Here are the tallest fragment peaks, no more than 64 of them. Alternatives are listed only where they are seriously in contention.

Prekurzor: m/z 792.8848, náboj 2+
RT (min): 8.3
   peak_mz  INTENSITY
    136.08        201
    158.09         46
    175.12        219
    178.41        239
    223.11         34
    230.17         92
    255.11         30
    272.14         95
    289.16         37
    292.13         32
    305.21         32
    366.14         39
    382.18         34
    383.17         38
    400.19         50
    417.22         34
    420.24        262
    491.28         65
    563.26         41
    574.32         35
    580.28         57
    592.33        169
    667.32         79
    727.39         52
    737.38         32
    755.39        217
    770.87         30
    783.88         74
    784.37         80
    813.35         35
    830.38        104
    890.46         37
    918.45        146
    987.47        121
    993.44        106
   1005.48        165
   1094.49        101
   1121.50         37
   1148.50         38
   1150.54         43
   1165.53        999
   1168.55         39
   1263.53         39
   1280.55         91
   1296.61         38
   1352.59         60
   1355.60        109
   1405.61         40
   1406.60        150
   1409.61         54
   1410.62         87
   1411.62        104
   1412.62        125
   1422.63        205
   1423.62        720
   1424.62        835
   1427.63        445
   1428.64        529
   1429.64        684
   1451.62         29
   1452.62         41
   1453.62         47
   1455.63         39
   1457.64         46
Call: (+304.21)-DATYYSYQNR
Certainty: 99%
Mods: a TMTpro tag on the N-terminus; Chemical formula: C64[13C]7H102N16[15N]2O23; Share of listed intensity explained: 43%; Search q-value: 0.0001; Taxon: Homo sapiens; Residues whose order the peaks leave open: none
Annotated peaks: 136.08: imm. Y, 158.09: y1-NH3, 175.12: y1, 272.14: y2-NH3, 289.16: y2, 292.13: YQ internal, 305.21: whole tag, 400.19: y3-NH3, 417.22: y3, 420.24: b1, 491.28: b2, 563.26: y4-NH3, 574.32: b3-H2O, 580.28: y4, 592.33: b3, 667.32: y5, 727.39: a4, 737.38: b4-H2O, 755.39: b4, 783.88: precursor-H2O++, 784.37: precursor-NH3++, 813.35: y6-NH3, 830.38: y6, 890.46: a5, 918.45: b5, 987.47: b6-H2O, 993.44: y7, 1005.48: b6, 1094.49: y8, 1148.50: y9-NH3, 1150.54: b7-H2O, 1165.53: y9, 1168.55: b7, 1296.61: b8

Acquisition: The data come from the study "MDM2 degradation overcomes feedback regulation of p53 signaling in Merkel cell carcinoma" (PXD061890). This sample is of Homo sapiens origin. Peptides were produced with trypsin as the protease. Mass spectrometer: Orbitrap Fusion Lumos. Fragmentation method: HCD.